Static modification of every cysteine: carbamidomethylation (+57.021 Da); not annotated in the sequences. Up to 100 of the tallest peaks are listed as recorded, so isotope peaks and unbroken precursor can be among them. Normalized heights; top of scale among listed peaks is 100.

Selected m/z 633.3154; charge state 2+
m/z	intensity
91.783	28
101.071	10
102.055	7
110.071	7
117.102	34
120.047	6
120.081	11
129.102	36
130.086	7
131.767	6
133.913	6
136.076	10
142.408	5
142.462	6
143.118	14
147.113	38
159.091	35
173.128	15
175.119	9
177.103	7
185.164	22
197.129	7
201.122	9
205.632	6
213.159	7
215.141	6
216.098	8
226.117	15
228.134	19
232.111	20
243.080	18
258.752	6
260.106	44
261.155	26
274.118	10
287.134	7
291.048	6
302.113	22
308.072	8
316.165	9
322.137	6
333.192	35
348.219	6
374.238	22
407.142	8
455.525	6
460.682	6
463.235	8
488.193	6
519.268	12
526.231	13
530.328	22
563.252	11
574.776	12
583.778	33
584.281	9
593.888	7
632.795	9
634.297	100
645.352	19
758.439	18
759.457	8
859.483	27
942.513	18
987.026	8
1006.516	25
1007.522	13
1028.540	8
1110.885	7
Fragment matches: {"147.113": "y1+ +K", "261.155": "y2+ +N", "374.238": "y3+ +L", "530.328": "y5+ +GV", "645.352": "y6+ +D", "758.439": "y7+ +L", "859.483": "y8+ +T", "1006.516": "y9+ +M(ox)", "583.778": "y10++ +C", "260.106": "b2+ +VC", "407.142": "b3+ +M(ox)", "129.102": "y1-H2O+", "130.086": "y1-NH3+", "574.776": "y10-H2O++", "232.111": "a2+", "584.281": "y10++ isotope", "1007.522": "y9+ isotope"}
Rank 1: VCM(ox)TLDGVLNK (0.99)
Modified residues: oxidation on M3 | Chemical formula: C52H92N14O18S2 | Precursor mass error: +0.6 ppm | Matched intensity: 36% | Organism: Mus musculus

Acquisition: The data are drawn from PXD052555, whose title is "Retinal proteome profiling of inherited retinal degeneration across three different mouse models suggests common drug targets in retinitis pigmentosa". The sample was prepared from Mus musculus. Recorded for this sample: material: retina; genotype: Pde6b rd10 homozygous; health: retinitis pigmentosa model; time: postnatal day 38; setting: dark rearing to postnatal day 28, then cyclic light rearing for 9 days; sex: male. The proteins were cleaved with trypsin. For these measurements the instrument was Q Exactive and fragmentation was done by HCD.